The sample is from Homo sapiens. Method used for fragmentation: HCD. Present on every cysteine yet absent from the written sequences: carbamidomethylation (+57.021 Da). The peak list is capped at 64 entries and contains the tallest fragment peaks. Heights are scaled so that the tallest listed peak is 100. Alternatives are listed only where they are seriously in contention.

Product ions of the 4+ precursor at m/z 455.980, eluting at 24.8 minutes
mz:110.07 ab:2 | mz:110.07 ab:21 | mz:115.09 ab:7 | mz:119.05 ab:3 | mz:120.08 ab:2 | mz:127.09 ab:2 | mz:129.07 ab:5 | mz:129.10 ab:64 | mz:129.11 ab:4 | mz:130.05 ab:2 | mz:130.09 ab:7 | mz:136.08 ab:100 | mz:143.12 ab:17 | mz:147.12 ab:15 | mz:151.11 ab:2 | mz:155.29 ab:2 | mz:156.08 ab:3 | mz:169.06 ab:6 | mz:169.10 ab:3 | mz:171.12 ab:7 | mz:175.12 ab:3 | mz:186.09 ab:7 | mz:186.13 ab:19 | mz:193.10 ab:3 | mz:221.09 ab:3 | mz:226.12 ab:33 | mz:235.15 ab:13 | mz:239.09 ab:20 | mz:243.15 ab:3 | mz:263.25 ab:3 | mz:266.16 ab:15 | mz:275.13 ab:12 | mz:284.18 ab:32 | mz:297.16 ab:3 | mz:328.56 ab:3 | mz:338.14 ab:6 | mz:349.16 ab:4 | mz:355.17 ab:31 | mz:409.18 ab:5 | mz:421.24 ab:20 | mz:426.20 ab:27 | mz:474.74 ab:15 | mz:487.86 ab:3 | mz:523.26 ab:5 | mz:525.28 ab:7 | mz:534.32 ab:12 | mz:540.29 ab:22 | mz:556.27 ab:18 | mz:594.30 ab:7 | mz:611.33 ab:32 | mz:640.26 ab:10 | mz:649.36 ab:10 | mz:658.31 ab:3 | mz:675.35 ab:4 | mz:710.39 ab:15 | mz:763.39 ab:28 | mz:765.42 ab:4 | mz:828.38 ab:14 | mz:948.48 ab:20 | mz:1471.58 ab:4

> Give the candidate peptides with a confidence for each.
GKPQEAVYGQNDIHHK, 0.90

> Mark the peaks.
136.08 is immonium Y | 129.10 is y1-18 | 226.12 is int(PQ) | 284.18 is y2 | 611.33 is b6 | 355.17 is int(PQE) | 763.39 is y6 | 426.20 is int(PQEA) | 540.29 is b5 | 110.07 is immonium H | 948.48 is y8 | 421.24 is y3 | 186.13 is b2 | 556.27 is y9^2 | 143.12 is int(AV-28) | 710.39 is b7 | 266.16 is y2-18 | 147.12 is y1 | 474.74 is y8^2 | 534.32 is y4 | 275.13 is int(HH) | 649.36 is y5 | 594.30 is b6-17 | 130.09 is y1-17 | 186.09 is int(GQ) | 171.12 is int(AV) | 523.26 is b5-17 | 349.16 is int(YGQ) | 169.10 is b2-17 | 297.16 is b6-18^2 | 221.09 is int(YG) | 193.10 is int(YG-28)

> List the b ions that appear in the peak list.
b2, b5, b6 and b7.

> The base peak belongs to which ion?
It is immonium Y at m/z 136.08: the immonium ion of tyrosine.